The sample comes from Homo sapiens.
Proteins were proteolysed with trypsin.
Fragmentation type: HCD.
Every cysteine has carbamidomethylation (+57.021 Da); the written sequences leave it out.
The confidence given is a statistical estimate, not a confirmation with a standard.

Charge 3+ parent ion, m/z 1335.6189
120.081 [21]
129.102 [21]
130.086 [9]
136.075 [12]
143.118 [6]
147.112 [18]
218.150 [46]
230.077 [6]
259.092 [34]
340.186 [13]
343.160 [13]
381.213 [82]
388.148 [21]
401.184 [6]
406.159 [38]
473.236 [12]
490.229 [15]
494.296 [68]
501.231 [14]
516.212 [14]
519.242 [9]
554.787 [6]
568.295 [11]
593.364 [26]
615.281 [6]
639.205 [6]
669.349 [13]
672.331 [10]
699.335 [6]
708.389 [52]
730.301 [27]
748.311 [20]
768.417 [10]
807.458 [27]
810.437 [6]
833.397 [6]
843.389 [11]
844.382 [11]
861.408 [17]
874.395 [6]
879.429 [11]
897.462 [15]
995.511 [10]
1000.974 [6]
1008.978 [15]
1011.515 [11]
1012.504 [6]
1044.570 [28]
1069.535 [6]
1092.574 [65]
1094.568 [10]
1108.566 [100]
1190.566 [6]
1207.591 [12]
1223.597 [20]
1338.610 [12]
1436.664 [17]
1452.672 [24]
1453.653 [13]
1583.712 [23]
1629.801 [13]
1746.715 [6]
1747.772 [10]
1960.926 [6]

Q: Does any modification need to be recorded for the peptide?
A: Yes, it carries oxidation on M29.

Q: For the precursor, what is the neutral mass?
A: It is 4003.835 Da, since (m/z − 1.00728) × 3 gives that value.

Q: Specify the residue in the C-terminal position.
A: K = lysine.

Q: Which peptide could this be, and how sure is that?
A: EEFINDISGGKPLEVEMAGIEYMNDDPGM(ox)VDVLYAK - 98%

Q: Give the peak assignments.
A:
imm F: 120.081
y1-H2O: 129.102
y1-NH3: 130.086
imm Y: 136.075
y1: 147.112
y2: 218.150
ND internal: 230.077
b2: 259.092
PLE internal: 340.186
IND internal: 343.160
y3: 381.213
b3-H2O: 388.148
PGM(ox)V internal: 401.184
b3: 406.159
FIND internal: 490.229
y4: 494.296
b4-H2O: 501.231
PGM(ox)VD internal: 516.212
b4: 519.242
y10++: 554.787
PLEVE internal: 568.295
y5: 593.364
b5-H2O: 615.281
PLEVEM internal: 699.335
y6: 708.389
b6-H2O: 730.301
b6: 748.311
y7: 807.458
b7-H2O: 843.389
b16++: 879.429
b19++: 1008.978
y9: 1011.515
y10-CH4SO: 1044.570
y10: 1108.566
b11: 1190.566
y11: 1223.597
y12: 1338.610
y13: 1452.672
y14: 1583.712
b32-NH3++: 1747.772

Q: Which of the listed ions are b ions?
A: b2, b3, b4, b6, b11, b16 and b19.

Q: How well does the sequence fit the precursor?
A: The expected m/z is 1335.6212, making the error -1.7 ppm.